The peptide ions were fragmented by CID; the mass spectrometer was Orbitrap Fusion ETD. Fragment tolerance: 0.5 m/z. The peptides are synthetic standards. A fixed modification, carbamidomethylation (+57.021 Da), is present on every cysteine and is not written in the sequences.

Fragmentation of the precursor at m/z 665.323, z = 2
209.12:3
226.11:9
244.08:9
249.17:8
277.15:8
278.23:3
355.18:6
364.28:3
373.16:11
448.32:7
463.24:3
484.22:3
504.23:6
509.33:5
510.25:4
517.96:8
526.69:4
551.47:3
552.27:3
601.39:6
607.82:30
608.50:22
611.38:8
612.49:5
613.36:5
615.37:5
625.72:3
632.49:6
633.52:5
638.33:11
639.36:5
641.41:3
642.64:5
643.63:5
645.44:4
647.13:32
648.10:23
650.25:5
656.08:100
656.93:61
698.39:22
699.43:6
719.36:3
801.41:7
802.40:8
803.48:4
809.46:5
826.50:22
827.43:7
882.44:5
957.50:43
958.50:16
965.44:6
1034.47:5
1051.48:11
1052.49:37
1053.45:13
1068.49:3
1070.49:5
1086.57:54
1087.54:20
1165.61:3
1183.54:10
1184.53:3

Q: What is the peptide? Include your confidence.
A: DKEMQSYSTLK, high

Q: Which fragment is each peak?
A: 226.11 is b2-H2O | 244.08 is b2 | 355.18 is b3-H2O | 373.16 is b3 | 448.32 is y4 | 504.23 is b4 | 607.82 is y10++ | 611.38 is y5 | 656.08 is prec-H2O++ | 698.39 is y6 | 699.43 is y6 isotope | 719.36 is b6 | 809.46 is y7-NH3 | 826.50 is y7 | 827.43 is y7 isotope | 882.44 is b7 | 957.50 is y8 | 958.50 is y8 isotope | 1052.49 is b9-H2O | 1068.49 is y9-H2O | 1070.49 is b9 | 1086.57 is y9 | 1087.54 is y9 isotope | 1165.61 is b10-H2O | 1183.54 is b10 | 1184.53 is b10 isotope